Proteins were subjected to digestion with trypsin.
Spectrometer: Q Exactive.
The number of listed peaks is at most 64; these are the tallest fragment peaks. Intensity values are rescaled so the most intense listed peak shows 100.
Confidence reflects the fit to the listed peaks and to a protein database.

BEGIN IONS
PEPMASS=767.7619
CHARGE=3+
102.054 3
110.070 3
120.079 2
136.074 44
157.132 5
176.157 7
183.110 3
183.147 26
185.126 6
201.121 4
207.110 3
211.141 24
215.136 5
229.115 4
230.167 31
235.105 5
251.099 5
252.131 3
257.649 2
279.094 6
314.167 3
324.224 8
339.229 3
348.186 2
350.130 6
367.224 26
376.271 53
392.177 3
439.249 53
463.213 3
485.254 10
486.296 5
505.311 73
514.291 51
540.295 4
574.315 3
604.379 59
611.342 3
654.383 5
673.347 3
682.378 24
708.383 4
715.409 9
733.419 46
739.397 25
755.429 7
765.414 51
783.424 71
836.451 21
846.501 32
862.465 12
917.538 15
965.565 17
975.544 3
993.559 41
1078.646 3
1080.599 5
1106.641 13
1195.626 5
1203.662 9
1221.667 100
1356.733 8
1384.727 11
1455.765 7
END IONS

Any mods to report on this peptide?
Yep: a TMT 6/10/11-plex tag on the N-terminus and a TMT 6/10/11-plex tag on K16.

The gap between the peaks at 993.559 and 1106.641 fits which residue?
The step is 113.082; leucine or isoleucine (L/I) has residue mass 113.084 and matches it.

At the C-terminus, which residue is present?
It is lysine (K).

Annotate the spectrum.
376.271 y1; 505.311 y2; 604.379 y3; 733.419 y4; 846.501 y5; 917.538 y6; 1080.599 y7; 1195.626 y8; 367.224 b1; 514.291 b2; 257.649 b2++; 611.342 b3; 682.378 b4; 783.424 b5; 993.559 b7; 1106.641 b8; 1221.667 b9; 1384.727 b10; 1455.765 b11; 715.409 y4-H2O; 765.414 b5-H2O; 862.465 b6-H2O; 975.544 b7-H2O; 1203.662 b9-H2O; 339.229 a1; 486.296 a2; 654.383 a4; 755.429 a5; 965.565 a7; 1078.646 a8; 1356.733 a10; 157.132 int(AL-CO); 183.147 int(PL-CO); 185.126 int(AL); 201.121 int(LD-CO); 207.110 int(YA-CO); 211.141 int(PL); 229.115 int(LD); 235.105 int(YA); 251.099 int(DY-CO); 279.094 int(DY); 314.167 int(ALE); 324.224 int(PLL); 348.186 int(YAL); 350.130 int(DYA); 392.177 int(LDY); 439.249 int(PLLD); 463.213 int(LDYA); 673.347 int(PLLDYA); 102.054 Imm-E; 110.070 Imm-H; 120.079 Imm-F; 136.074 Imm-Y; 230.167 tag ion

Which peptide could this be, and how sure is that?
(tmt)-HFPATPLLDYALEVEK(tmt) (99%)

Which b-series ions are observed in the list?
b1, b2, b3, b4, b5, b7, b8, b9, b10 and b11.

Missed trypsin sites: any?
It has none.

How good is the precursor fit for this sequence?
The m/z calculates to 767.7680, so the error is -8.0 ppm.